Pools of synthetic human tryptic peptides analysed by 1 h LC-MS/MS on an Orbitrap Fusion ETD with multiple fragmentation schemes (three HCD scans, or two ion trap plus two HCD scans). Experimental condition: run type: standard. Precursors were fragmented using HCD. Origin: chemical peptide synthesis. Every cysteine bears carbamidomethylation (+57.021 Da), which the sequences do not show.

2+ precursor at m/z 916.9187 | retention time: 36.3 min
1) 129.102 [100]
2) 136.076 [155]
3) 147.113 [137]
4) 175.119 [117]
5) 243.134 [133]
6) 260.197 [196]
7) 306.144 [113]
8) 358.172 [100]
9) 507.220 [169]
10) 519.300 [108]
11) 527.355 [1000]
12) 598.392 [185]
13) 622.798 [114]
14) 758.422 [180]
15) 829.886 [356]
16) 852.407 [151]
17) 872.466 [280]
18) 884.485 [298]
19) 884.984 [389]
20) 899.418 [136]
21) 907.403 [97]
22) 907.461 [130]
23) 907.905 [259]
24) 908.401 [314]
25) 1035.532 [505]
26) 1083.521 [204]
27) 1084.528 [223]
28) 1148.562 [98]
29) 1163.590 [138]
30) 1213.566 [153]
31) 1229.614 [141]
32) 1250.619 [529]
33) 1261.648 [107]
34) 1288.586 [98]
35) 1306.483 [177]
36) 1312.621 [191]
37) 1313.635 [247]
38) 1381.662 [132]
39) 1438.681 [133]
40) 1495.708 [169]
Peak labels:
mz,ion
147.113,y1 +K
260.197,y2 +L
527.355,y5 +PGL
598.392,y6 +A
758.422,y7 +C
872.466,y8 +N
1035.532,y9 +Y
1163.590,y10 +Q
1250.619,y11 +S
1381.662,y12 +M
1438.681,y13 +G
1495.708,y14 +G
829.886,y15++ +Y
1306.483,b12
129.102,y1-H2O
907.905,parent-H2O++
908.401,parent-NH3++
136.076,immonium Y
Proposed sequence: SSYGGMSQYNCAPGLLK (near certain, 99%)
Modified residues: only the fixed ones; Error: -0.2 ppm; Intensity explained: 58%; Backbone bonds with an ion: 13 of 16; Observed mass: 1831.823 Da; Residues whose order the peaks leave open: P13-L15